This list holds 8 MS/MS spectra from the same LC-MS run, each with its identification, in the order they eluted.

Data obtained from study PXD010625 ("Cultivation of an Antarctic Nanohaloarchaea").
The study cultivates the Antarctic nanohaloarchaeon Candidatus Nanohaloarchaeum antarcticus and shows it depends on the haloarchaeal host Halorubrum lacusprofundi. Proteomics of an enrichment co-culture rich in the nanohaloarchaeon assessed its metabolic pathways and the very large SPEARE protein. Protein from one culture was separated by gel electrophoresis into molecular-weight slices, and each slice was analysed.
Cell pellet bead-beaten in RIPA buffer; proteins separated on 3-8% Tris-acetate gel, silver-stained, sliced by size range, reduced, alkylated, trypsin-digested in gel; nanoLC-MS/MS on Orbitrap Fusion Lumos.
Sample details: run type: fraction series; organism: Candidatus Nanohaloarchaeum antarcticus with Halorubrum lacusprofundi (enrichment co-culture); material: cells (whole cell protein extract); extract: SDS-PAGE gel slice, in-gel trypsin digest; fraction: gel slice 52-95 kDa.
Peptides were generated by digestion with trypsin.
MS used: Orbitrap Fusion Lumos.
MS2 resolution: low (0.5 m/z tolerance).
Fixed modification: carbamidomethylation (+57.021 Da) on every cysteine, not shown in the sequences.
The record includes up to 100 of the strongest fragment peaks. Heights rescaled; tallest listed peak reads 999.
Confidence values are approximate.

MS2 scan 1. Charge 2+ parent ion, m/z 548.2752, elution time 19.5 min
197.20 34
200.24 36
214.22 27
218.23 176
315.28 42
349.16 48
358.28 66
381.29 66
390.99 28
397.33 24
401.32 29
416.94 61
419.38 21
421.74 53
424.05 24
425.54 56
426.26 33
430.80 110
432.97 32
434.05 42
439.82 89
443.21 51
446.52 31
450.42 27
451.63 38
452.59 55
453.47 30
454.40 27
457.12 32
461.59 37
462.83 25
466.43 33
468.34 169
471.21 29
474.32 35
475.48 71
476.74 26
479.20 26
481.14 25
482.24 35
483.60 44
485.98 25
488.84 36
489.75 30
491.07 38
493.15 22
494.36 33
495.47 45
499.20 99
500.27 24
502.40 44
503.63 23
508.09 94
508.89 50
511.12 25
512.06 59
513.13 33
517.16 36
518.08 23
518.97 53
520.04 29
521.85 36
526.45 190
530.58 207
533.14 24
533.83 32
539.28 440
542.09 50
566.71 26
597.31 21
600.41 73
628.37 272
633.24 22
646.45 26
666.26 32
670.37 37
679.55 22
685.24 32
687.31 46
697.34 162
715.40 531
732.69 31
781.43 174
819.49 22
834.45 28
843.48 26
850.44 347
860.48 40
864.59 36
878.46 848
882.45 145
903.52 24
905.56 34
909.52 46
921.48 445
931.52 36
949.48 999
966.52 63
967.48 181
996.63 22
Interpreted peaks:
197.20,b2-17
200.24,y2-18
214.22,b2
218.23,y2
315.28,b3
381.29,y3
430.80,b8-18(2+)
439.82,b8(2+)
468.34,y4
499.20,b5
500.27,b5 13C
539.28,parent-18(2+)
597.31,y5
628.37,b6
697.34,b7-18
715.40,b7
781.43,y7
850.44,a8
860.48,b8-18
878.46,b8
882.45,y8
921.48,a9
931.52,b9-18
949.48,b9
Top hit: GRTPSESYAK
Chance of being right: 99%
Not ruled out: none

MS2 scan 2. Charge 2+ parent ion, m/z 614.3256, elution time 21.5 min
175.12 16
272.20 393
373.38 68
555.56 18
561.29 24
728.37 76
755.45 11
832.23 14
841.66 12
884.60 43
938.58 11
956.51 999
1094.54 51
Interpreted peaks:
175.12,y1
272.20,y2
755.45,y7-17
938.58,b9-18
956.51,b9
Top hit: IDQVSAARDPR
Chance of being right: 90%
Not ruled out: none

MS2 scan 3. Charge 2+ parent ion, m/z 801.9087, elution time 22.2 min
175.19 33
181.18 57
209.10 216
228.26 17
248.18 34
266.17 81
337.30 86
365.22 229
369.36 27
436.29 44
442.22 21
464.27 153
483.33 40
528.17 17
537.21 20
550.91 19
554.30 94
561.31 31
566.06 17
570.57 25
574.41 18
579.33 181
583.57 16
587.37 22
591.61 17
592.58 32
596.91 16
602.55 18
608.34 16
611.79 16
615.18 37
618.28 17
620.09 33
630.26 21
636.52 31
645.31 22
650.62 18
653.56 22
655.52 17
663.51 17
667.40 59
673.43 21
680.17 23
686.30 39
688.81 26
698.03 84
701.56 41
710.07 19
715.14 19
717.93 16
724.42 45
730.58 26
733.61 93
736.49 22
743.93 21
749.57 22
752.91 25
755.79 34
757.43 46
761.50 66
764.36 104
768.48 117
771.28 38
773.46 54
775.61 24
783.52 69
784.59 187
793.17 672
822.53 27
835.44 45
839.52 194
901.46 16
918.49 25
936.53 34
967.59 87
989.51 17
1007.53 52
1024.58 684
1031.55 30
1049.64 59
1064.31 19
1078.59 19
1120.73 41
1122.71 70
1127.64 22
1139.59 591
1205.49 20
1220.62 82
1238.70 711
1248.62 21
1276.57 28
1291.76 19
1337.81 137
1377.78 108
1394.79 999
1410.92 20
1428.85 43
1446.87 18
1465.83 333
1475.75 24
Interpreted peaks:
175.19,y1
181.18,a2
209.10,b2
248.18,b3-18
266.17,b3
337.30,a4
365.22,b4
369.36,y3
436.29,a5
464.27,b5
483.33,y4
537.21,y5-17
554.30,y5
561.31,b6-18
579.33,b6
667.40,y6
698.03,y14(2+)
733.61,y15(2+)
736.49,a8
764.36,b8
768.48,y7
793.17,parent-18(2+)
822.53,y8-17
835.44,b9
839.52,y8
918.49,b10-18
936.53,b10
967.59,y9
1007.53,y10-17
1024.58,y10
1031.55,b11-18
1049.64,b11
1120.73,b12
1139.59,y11
1220.62,y12-18
1238.70,y12
1337.81,y13
1377.78,y14-17
1394.79,y14
1428.85,b15
1465.83,y15
Top hit: HAGVVDGQATIANGHR
Chance of being right: 99%
Not ruled out: none

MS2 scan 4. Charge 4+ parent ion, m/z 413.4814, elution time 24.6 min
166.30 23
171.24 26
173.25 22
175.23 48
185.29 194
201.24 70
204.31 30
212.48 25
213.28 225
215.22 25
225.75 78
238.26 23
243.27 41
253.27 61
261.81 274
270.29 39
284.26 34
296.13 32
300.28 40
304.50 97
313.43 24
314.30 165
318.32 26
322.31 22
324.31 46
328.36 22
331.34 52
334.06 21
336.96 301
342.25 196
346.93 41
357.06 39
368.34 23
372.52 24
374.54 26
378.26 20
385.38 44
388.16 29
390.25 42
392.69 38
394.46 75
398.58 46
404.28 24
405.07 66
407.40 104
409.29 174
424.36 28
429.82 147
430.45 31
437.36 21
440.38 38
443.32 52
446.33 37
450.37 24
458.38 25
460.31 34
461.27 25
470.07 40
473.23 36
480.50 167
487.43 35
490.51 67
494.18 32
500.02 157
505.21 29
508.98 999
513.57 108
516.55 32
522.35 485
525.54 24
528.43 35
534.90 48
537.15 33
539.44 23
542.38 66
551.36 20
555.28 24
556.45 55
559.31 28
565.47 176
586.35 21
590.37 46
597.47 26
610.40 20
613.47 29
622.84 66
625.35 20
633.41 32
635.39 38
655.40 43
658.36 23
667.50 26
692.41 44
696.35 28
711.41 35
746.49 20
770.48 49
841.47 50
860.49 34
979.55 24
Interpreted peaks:
261.81,b4(2+)
270.29,b2
314.30,y2-17
336.96,y5(2+)
407.40,b3
409.29,parent-18(4+)
429.82,y7(2+)
460.31,y3
480.50,y8(2+)
500.02,y9-18(2+)
508.98,y9(2+)
513.57,y13(3+)
522.35,b4
559.31,y4
565.47,y10(2+)
635.39,b5
692.41,b6
979.55,b9
Top hit: IRHDIGTADLVERR
Chance of being right: 99%
Not ruled out: none

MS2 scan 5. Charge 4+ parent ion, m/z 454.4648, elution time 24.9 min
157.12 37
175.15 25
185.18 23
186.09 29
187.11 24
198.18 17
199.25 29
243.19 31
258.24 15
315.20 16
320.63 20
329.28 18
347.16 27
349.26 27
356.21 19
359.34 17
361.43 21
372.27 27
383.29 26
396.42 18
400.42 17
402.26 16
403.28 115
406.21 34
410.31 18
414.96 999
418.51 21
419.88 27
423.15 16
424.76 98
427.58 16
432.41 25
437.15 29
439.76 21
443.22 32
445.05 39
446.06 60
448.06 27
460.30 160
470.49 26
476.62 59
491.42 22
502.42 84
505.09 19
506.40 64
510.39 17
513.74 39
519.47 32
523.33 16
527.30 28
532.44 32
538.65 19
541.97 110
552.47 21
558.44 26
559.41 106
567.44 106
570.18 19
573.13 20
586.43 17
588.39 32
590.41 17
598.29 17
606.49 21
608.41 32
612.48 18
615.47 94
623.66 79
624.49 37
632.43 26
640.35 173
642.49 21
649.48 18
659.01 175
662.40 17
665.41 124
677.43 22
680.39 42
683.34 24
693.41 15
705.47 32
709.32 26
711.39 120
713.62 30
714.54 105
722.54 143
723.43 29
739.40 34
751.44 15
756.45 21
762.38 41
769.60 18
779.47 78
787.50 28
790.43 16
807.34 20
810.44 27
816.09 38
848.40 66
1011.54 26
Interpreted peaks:
175.15,y1
185.18,b2
383.29,y3
424.76,y7(2+)
506.40,y8(2+)
541.97,y9(2+)
615.47,y10(2+)
640.35,y5
659.01,y11(2+)
711.39,y6
816.09,y14(2+)
848.40,y7
1011.54,y8
Top hit: LAGEQSFAYHAPCHAR
Chance of being right: 99%
Not ruled out: none

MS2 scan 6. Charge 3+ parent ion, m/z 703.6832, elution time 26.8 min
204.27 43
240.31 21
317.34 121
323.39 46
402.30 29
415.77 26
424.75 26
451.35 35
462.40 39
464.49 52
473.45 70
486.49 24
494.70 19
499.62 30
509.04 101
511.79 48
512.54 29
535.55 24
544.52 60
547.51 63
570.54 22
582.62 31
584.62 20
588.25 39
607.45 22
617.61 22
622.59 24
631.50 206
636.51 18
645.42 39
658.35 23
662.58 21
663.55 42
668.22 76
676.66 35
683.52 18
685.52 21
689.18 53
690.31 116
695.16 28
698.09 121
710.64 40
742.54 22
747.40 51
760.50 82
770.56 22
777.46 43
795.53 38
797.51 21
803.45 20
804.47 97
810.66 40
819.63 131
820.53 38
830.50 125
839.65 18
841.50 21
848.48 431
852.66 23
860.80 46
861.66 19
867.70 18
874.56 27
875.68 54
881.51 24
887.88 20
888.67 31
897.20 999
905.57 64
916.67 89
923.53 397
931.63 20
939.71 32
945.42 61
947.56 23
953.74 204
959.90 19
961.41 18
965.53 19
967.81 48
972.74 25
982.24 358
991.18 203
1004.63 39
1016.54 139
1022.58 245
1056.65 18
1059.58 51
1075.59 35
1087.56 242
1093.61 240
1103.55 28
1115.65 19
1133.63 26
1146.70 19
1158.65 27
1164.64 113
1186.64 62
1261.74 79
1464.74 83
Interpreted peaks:
204.27,y2
317.34,y3
424.75,b8(2+)
509.04,b10(2+)
511.79,y9(2+)
547.51,y10(2+)
631.50,y12(2+)
645.42,y6
690.31,b6
698.09,parent-18(3+)
710.64,y14(2+)
742.54,y7-18
747.40,b7
760.50,y7
803.45,y16(2+)
830.50,b16-18(2+) or b8-18
848.48,b8
881.51,y17(2+)
897.20,b17(2+)
905.57,y8-18
923.53,y8
945.42,b9
953.74,b18(2+)
982.24,b19(2+)
1004.63,y9-18
1016.54,b10
1022.58,y9
1075.59,y10-18
1087.56,b11
1093.61,y10
1164.64,y11
1186.64,b12
1261.74,y12
1464.74,b14
Top hit: AFERADGTPAAVYDRGDLGK
Chance of being right: 99%
Not ruled out: none

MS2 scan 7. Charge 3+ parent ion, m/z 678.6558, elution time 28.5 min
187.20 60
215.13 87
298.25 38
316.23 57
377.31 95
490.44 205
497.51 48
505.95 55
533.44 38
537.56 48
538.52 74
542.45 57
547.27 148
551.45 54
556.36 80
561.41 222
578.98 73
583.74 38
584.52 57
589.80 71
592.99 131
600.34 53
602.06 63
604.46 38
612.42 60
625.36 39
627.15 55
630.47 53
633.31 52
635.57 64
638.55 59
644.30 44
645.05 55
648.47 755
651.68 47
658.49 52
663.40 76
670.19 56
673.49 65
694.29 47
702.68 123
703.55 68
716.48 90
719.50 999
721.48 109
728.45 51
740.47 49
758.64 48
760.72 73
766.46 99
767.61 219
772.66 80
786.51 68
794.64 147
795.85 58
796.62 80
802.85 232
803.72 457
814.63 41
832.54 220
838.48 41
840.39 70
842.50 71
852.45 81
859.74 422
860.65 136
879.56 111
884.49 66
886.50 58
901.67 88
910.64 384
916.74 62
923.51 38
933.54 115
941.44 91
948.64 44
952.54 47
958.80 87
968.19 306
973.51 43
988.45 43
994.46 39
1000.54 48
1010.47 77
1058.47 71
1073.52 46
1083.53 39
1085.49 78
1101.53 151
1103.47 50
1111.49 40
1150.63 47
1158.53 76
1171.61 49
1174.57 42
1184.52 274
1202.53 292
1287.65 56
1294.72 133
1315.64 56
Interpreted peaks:
187.20,a2
215.13,b2
298.25,b3-18
316.23,b3
377.31,y3
490.44,y4
547.27,y10(2+)
551.45,b11(2+)
561.41,y5
592.99,b12-18(2+)
630.47,y6-18
648.47,y6
658.49,b13(2+)
716.48,y14(2+)
719.50,y7
740.47,b7
802.85,y16(2+)
832.54,y8
859.74,y17(2+)
884.49,b9
901.67,y18-18(2+)
910.64,y18(2+)
923.51,b10-18
933.54,y9
941.44,b10
968.19,y19(2+)
1083.53,b11-18
1101.53,b11
1150.63,y11
1184.52,b12-18
1202.53,b12
1294.72,y13
1315.64,b13
Top hit: VDTDATHGSGCTLASAITTR
Chance of being right: 99%
Not ruled out: none

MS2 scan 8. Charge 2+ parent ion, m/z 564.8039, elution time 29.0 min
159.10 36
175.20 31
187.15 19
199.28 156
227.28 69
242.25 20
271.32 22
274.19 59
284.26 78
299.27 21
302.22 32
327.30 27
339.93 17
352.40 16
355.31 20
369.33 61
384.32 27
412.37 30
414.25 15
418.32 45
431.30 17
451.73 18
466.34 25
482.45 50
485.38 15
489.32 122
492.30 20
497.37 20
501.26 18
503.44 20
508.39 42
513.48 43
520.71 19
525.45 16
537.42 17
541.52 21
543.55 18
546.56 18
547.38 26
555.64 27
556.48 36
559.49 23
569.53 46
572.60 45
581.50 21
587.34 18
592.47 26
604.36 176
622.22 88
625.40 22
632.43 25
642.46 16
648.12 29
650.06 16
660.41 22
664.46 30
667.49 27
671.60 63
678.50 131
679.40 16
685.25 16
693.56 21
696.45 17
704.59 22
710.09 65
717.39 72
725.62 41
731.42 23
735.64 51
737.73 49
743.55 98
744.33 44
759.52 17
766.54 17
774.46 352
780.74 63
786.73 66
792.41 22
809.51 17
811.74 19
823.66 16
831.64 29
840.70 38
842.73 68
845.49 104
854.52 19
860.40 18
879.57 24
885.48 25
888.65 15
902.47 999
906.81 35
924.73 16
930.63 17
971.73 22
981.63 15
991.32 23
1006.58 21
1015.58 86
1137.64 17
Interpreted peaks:
175.20,y1
199.28,a2
227.28,b2
284.26,b3
327.30,a4
355.31,b4
384.32,a5
412.37,b5
418.32,y4
489.32,y5
604.36,y6
693.56,b8-18
717.39,y7
774.46,y8
845.49,y9
885.48,y10-17
902.47,y10
1015.58,y11
Top hit: LLGAGLDAGADR
Chance of being right: 99%
Not ruled out: none